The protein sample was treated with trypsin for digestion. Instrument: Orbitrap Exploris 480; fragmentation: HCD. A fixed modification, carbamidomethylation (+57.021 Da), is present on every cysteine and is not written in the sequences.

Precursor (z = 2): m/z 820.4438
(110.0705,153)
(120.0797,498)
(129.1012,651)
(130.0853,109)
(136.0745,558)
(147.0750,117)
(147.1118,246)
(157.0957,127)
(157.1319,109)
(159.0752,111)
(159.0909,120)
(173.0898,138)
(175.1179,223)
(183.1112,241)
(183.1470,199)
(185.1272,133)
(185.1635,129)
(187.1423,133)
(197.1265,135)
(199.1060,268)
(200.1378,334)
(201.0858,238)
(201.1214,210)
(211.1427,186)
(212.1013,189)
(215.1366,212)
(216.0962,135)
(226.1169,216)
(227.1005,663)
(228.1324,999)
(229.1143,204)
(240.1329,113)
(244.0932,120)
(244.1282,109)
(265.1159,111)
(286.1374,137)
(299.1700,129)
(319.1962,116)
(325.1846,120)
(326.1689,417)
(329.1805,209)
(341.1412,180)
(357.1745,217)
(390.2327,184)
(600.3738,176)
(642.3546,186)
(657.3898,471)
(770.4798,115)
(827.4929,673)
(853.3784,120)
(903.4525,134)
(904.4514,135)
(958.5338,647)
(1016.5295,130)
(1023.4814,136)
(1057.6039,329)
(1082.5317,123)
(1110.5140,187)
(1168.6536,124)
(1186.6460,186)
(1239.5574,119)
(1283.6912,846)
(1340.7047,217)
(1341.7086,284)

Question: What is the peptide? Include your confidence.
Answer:
  AGVEPEVMGLGPIAATK 0.99

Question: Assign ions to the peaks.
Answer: 147.1118 y1, 319.1962 y3, 390.2327 y4, 600.3738 y6, 657.3898 y7, 770.4798 y8, 827.4929 y9, 958.5338 y10, 1057.6039 y11, 1186.6460 y12, 1283.6912 y13, 642.3546 y13^2+, 228.1324 b3, 357.1745 b4, 129.1012 y1-18, 130.0853 y1-17, 200.1378 a3, 329.1805 a4, 226.1169 internal AAT-18, 244.1282 internal AAT, 286.1374 internal GVE, 325.1846 internal GLGP, 326.1689 internal VEP

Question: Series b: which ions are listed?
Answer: b3 and b4.

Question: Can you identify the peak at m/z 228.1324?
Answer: That's b3 at m/z 228.1324, in other words the first 3 residues (AGV), charge 1+.

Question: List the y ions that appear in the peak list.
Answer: y1, y3, y4, y6, y7, y8, y9, y10, y11, y12 and y13.

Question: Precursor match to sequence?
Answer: Theoretical m/z = 820.4398, thus error = +4.8 ppm.